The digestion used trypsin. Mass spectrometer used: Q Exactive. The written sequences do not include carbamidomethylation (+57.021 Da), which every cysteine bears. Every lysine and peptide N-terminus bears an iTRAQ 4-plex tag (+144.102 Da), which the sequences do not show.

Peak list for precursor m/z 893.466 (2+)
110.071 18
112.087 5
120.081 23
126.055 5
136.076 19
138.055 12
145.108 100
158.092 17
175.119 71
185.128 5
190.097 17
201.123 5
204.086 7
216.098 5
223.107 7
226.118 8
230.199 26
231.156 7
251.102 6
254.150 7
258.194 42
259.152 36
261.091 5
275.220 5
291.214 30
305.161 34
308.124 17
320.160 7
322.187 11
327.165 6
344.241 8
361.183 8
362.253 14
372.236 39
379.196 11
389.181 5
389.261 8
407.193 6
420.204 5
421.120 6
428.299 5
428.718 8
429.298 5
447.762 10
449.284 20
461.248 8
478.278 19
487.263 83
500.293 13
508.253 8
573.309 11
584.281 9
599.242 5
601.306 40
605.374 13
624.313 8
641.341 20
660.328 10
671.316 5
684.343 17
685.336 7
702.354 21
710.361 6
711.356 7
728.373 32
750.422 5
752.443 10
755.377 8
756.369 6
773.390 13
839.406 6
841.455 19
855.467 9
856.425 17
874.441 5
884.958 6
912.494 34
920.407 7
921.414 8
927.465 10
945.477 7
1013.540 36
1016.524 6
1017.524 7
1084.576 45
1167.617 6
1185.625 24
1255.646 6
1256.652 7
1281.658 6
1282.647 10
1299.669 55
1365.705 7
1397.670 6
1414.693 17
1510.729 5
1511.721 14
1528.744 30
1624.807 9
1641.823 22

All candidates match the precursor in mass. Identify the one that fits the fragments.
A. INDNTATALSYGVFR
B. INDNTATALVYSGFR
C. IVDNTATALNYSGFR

Result: A, INDNTATALSYGVFR.

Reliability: very high
Assigned peaks:
* 175.119 = y1
* 322.187 = y2
* 478.278 = y4
* 641.341 = y5
* 728.373 = y6
* 841.455 = y7
* 912.494 = y8
* 1013.540 = y9
* 1084.576 = y10
* 1185.625 = y11
* 1299.669 = y12
* 1414.693 = y13
* 1528.744 = y14
* 258.194 = b1
* 372.236 = b2
* 487.263 = b3
* 601.306 = b4
* 702.354 = b5
* 773.390 = b6
* 874.441 = b7
* 945.477 = b8
* 158.092 = y1-NH3
* 305.161 = y2-NH3
* 461.248 = y4-NH3
* 624.313 = y5-NH3
* 710.361 = y6-H2O
* 1167.617 = y11-H2O
* 1281.658 = y12-H2O
* 1282.647 = y12-NH3
* 1397.670 = y13-NH3
* 1510.729 = y14-H2O
* 1511.721 = y14-NH3
* 584.281 = b4-NH3
* 684.343 = b5-H2O
* 755.377 = b6-H2O
* 756.369 = b6-NH3
* 856.425 = b7-H2O
* 927.465 = b8-H2O
* 230.199 = a1
* 344.241 = a2
* 573.309 = a4
* 884.958 = parent-NH3²⁺
* 185.128 = internal-AL
* 201.123 = internal-LS
* 216.098 = internal-NT
* 223.107 = internal-SY-CO
* 251.102 = internal-SY
* 308.124 = internal-SYG
* 320.160 = internal-YGV
* 407.193 = internal-SYGV
* 112.087 = Imm-R-NH3
* 120.081 = Imm-F
* 136.076 = Imm-Y
* 145.108 = intact tag